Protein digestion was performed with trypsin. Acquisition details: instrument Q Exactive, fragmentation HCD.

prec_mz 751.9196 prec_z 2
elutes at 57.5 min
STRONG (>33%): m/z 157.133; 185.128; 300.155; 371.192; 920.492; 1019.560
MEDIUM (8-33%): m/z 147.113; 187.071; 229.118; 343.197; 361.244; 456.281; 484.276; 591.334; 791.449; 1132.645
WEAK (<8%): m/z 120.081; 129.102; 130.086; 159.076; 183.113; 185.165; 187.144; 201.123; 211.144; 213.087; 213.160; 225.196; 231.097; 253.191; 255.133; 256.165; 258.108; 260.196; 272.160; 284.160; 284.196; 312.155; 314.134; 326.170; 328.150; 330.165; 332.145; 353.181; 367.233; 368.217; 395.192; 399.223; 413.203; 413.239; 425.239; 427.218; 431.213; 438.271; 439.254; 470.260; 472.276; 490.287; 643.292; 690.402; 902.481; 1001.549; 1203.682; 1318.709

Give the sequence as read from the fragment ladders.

Since the precursor at m/z 751.9196 has charge 2+, its neutral mass is 1501.825 Da.

y-ion ladder, read starting at the C-terminus, from H2O plus a proton (19.018):
y1 147.113: +128.095 = K
y2 260.196: +113.083 = L/I
y3 361.244: +101.048 = T
y4 490.287: +129.043 = E
y5 591.334: +101.047 = T
y6 690.402: +99.068 = V
y7 791.449: +101.047 = T
y8 920.492: +129.043 = E
y9 1019.560: +99.068 = V
y10 1132.645: +113.085 = L/I
y11 1203.682: +71.037 = A
y12 1318.709: +115.027 = D
Delta (MH+ - last y): 184.12 = a gap, perhaps A + L/I

b series, reading in from the N-terminus, initial value a proton (1.007):
b2 185.128: +184.121 = a gap, perhaps A + L/I
b3 300.155: +115.027 = D
b4 371.192: +71.037 = A
b5 484.276: +113.084 = L/I

Reading, N- to C-terminus: <184.121>DALVETVTETLK (unresolved stretches are given as masses). L stands for leucine or isoleucine, which have the same mass.

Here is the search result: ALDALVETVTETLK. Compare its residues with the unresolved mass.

Gap 184.121 -> AL (184.121)
Whole peptide: calculated 1501.824 Da, measured 1501.825.

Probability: 0.99
Marked peaks: 147.113 is y1; 260.196 is y2; 361.244 is y3; 490.287 is y4; 591.334 is y5; 690.402 is y6; 791.449 is y7; 920.492 is y8; 1019.560 is y9; 1132.645 is y10; 1203.682 is y11; 1318.709 is y12; 185.128 is b2; 300.155 is b3; 371.192 is b4; 484.276 is b5; 129.102 is y1-H2O; 130.086 is y1-NH3; 472.276 is y4-H2O; 902.481 is y8-H2O; 1001.549 is y9-H2O; 353.181 is b4-H2O; 157.133 is a2; 272.160 is a3; 343.197 is a4; 456.281 is a5; 159.076 is internal DA-CO; 183.113 is internal TV-H2O; 185.165 is internal LV-CO; 187.071 is internal DA; 201.123 is internal TV; 213.087 is internal ET-H2O; 213.160 is internal LV; 229.118 is internal LD; 231.097 is internal ET; 284.196 is internal ALV; 312.155 is internal VET-H2O; 314.134 is internal TET-H2O; 330.165 is internal VET; 332.145 is internal TET; 399.223 is internal DALV; 413.239 is internal LDAL; 431.213 is internal ETVT